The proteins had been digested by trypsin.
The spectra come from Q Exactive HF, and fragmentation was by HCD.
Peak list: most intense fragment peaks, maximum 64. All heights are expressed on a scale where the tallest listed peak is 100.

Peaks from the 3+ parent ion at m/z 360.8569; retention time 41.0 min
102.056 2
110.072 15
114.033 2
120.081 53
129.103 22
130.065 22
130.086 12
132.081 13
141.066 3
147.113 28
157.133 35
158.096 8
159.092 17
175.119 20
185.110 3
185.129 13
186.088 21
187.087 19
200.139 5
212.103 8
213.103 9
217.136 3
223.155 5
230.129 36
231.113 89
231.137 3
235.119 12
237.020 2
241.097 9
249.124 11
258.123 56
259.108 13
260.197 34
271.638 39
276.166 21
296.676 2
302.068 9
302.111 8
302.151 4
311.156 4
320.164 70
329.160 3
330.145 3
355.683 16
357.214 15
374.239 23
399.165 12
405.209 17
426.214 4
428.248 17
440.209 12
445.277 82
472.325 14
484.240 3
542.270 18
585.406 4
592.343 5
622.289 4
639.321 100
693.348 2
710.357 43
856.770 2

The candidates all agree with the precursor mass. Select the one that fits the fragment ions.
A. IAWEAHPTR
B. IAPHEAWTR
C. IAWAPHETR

Option C, IAWAPHETR.

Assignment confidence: 0.99
Fragment matches: 102.056 (Imm-E), 110.072 (Imm-H), 157.133 (a2), 159.092 (Imm-W), 175.119 (y1), 185.129 (b2), 271.638 (y4^2+), 276.166 (y2), 311.156 (y5-H2O^2+), 320.164 (y5^2+), 329.160 (int. AWA), 355.683 (y6^2+), 405.209 (y3), 426.214 (int. AWAP), 440.209 (y7-NH3^2+), 484.240 (y8^2+), 542.270 (y4), 622.289 (y5-NH3), 639.321 (y5), 710.357 (y6)